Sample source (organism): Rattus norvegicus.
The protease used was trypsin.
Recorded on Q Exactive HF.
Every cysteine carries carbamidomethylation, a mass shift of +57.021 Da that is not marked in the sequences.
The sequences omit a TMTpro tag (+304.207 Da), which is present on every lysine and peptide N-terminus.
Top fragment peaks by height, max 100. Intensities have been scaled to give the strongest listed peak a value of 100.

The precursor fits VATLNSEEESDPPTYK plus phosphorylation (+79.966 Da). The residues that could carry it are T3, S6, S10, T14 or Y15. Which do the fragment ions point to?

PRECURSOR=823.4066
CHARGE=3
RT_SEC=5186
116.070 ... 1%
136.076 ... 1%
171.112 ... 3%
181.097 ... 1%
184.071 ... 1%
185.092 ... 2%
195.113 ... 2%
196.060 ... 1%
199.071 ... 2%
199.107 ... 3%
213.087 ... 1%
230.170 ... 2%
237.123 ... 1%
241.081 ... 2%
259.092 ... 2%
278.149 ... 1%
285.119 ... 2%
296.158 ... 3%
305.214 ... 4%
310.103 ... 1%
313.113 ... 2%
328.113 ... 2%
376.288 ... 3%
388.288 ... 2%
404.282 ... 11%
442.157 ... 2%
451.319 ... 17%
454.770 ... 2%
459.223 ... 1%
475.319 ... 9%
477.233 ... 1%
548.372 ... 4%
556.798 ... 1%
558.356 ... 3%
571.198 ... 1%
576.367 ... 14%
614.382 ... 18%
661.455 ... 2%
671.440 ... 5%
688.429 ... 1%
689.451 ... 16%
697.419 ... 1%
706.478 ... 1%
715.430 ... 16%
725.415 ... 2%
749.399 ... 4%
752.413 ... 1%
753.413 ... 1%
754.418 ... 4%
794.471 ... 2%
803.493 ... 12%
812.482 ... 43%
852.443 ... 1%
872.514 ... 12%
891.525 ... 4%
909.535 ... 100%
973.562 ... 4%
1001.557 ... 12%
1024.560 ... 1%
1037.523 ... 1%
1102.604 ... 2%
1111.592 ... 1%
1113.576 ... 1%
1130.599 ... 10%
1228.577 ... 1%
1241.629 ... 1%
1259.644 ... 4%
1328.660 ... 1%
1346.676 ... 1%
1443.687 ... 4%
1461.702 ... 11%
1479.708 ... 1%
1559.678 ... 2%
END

The residue carrying it is S6: VATLNS[+79.9663]EEESDPPTYK. When tested against b3+ at 576.367, b4+ at 689.451 and b5+ at 803.493, the placement at S6 holds and the placement at T3 does not. Putting the modification on S6 matches y7+ at 1111.592 and b8+ at 1228.577; putting it on S10 does not. S6, not T14, is consistent with y3+ at 715.430, y4+ at 812.482 and y5+ at 909.535.

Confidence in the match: 99%
Marked peaks:
mz,ion
136.076,immonium Y
171.112,internal PT-CO
181.097,internal PT-H2O
185.092,internal DP-CO
195.113,internal PP
199.107,internal PT
213.087,internal DP
241.081,internal EE-H2O
259.092,internal EE
278.149,internal PPT-H2O
296.158,internal PPT
305.214,cleaved tag
376.288,a1+
404.282,b1+
451.319,y1+
459.223,internal PPTY
475.319,b2+
548.372,a3+
558.356,b3-H2O+
576.367,b3+
614.382,y2+
661.455,a4+
671.440,b4-H2O+
689.451,b4+
697.419,y3-H2O+
715.430,y3+
794.471,y4-H2O+
803.493,b5+
812.482,y4+
872.514,b6-H3PO4+
891.525,y5-H2O+
909.535,y5+
1001.557,b7-H3PO4+
1024.560,y6+
1111.592,y7+
1130.599,b8-H3PO4+
1228.577,b8+
1259.644,b9-H3PO4+
1346.676,b10-H3PO4+
1461.702,b11-H3PO4+
1559.678,b11+